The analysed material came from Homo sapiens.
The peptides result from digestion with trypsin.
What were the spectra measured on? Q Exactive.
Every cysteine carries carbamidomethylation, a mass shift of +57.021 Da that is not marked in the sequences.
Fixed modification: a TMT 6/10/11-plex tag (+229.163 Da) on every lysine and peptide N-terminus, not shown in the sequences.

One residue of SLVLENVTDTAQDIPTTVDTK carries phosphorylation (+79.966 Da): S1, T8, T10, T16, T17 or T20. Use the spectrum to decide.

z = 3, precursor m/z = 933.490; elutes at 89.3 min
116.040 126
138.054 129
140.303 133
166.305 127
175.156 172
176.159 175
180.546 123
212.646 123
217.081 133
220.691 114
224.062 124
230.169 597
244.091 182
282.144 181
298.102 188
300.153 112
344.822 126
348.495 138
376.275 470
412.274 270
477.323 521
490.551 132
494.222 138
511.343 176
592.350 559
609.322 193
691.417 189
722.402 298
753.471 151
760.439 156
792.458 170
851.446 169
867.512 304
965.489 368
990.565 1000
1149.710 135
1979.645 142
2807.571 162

The modification is placed on S1, which gives S(ph)LVLENVTDTAQDIPTTVDTK. S1 fits b3 at 609.322, b4 at 722.402 and b5 at 851.446; the alternative, T8, fails to. Putting the modification on S1 matches b3 at 609.322, b4 at 722.402 and b5 at 851.446; putting it on T10 does not. b3 at 609.322, b4 at 722.402 and y7 at 990.565: consistent with S1, not with T16.

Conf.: 0.99
Matched peaks: internal TD 217.081 | tag ion 230.169 | internal EN 244.091 | internal PTT-H2O 282.144 | internal PTT 300.153 | y1 376.275 | b2-H3PO4 412.274 | y2 477.323 | b3-H3PO4 511.343 | y3 592.350 | b3 609.322 | y4 691.417 | b4 722.402 | b5-H3PO4 753.471 | y5 792.458 | b5 851.446 | b6-H3PO4 867.512 | b6 965.489 | y7 990.565